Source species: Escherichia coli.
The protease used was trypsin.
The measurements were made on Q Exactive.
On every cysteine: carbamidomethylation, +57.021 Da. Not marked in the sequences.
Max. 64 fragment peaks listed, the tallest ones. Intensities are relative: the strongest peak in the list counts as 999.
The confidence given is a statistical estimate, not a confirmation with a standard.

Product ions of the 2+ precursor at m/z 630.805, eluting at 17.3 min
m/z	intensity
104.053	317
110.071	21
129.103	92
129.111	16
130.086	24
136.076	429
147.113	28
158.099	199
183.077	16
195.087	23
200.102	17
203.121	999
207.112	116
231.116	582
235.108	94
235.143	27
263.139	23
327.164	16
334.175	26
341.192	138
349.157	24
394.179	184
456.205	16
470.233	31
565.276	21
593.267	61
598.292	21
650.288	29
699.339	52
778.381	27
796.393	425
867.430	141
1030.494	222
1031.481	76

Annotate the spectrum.
y(1) +K at 147.11, y(3) +HG at 341.19, y(4) +E at 470.23, y(5) +Q at 598.29, y(6) +T at 699.34, y(7) +P at 796.39, y(8) +A at 867.43, y(9) +Y at 1030.49, b(2) +MV at 231.12, b(3) +Y at 394.18, y(1)-H2O at 129.10, y(1)-NH3 at 130.09, y(7)-H2O at 778.38, a(2) at 203.12, int. HG at 195.09, int. YA-CO at 207.11, int. YA at 235.11, int. VY-CO at 235.14, int. VY at 263.14, int. PTQ at 327.16, int. VYA at 334.18, int. PTQE at 456.21, int. PTQEH at 593.27, int. PTQEHG at 650.29, imm. M at 104.05, imm. H at 110.07, imm. Y at 136.08

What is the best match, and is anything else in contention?
MVYAPTQEHGK
Match confidence: 0.99

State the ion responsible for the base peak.
The peak at m/z 203.121 is assigned to a(2), which represents the first 2 residues (MV), charge 1+, minus CO.

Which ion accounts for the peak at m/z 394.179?
Peak at m/z 394.179, assigned b(3): the first 3 residues (MVY), charge 1+.

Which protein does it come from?
Phosphoenolpyruvate synthase (ppsA, P23538), residues 267 to 277.